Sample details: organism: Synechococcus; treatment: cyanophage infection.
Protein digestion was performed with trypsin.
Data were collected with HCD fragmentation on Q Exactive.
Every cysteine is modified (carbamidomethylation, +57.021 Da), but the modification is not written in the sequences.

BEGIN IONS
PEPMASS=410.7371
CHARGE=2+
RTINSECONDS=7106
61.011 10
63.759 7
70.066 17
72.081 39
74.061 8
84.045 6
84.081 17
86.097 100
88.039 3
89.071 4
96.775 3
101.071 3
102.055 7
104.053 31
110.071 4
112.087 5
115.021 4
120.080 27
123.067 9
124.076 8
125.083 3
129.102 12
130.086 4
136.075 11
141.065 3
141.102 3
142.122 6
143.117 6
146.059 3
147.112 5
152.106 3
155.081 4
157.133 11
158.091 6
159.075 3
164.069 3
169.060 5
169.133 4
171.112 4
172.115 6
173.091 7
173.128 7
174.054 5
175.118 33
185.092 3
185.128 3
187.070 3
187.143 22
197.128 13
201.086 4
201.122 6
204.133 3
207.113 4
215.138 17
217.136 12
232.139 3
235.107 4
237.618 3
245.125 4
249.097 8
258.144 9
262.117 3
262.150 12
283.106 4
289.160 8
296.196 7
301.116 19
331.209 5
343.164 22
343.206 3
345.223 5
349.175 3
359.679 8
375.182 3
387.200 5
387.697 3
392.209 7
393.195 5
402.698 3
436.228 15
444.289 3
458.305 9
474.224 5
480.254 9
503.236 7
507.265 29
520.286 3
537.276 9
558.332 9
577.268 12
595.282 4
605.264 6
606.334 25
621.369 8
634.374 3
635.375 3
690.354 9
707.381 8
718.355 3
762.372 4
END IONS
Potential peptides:
* LTVAFGGR (high)
Chemical formula: C37H61N11O10
Calculated monoisotopic mass: 819.4603 Da
Share of listed intensity explained: 45%
Bonds covered: 7 of 7
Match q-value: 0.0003
Measured neutral mass: 819.460 Da
Order not shown by the fragments: none
Annotated peaks:
72.081 → imm V
74.061 → imm T
86.097 → imm L/I
112.087 → imm R-NH3
120.080 → imm F
143.117 → internal VA-CO
158.091 → y1-NH3
171.112 → internal VA
173.128 → internal TV-CO
175.118 → y1
187.143 → a2
197.128 → b2-H2O
201.122 → internal TV
215.138 → b2
232.139 → y2
262.117 → internal FGG
289.160 → y3
296.196 → b3-H2O
436.228 → y4
507.265 → y5
606.334 → y6
690.354 → y7-NH3
707.381 → y7